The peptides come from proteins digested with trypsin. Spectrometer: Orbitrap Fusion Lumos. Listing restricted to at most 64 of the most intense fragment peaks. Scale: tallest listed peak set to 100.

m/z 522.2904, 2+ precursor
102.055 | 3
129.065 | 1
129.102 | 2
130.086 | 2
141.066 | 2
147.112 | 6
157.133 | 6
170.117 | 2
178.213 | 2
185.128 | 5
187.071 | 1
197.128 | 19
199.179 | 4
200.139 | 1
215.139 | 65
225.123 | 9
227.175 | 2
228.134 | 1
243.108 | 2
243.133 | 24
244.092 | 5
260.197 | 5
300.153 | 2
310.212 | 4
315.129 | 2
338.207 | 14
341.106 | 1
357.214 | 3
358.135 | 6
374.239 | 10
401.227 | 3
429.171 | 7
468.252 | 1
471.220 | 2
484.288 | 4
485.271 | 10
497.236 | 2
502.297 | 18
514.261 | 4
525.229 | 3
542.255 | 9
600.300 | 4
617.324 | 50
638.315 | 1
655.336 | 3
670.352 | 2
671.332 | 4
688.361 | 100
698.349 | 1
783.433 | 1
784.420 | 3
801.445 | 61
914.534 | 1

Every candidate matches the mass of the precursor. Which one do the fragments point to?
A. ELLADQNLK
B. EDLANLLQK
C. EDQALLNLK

Result: A, ELLADQNLK. Matched ions (b and y): 10 for A, 2 for B and 5 for C.

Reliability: high
Matched peaks: a1 = 102.055 | y1-H2O = 129.102 | y1-NH3 = 130.086 | y1 = 147.112 | internal LA-CO = 157.133 | internal LA = 185.128 | internal AD = 187.071 | internal LL-CO = 199.179 | internal NL-CO = 200.139 | a2 = 215.139 | b2-H2O = 225.123 | internal LL = 227.175 | internal NL = 228.134 | internal QN = 243.108 | b2 = 243.133 | internal DQ = 244.092 | y2 = 260.197 | internal LAD = 300.153 | internal ADQ = 315.129 | b3-H2O = 338.207 | y3-NH3 = 357.214 | internal DQN = 358.135 | y3 = 374.239 | y7 2+ = 401.227 | internal ADQN = 429.171 | internal DQNL = 471.220 | y4-H2O = 484.288 | y4-NH3 = 485.271 | y4 = 502.297 | y5-NH3 = 600.300 | y5 = 617.324 | y6-NH3 = 671.332 | y6 = 688.361 | y7-H2O = 783.433 | y7-NH3 = 784.420 | y7 = 801.445 | y8 = 914.534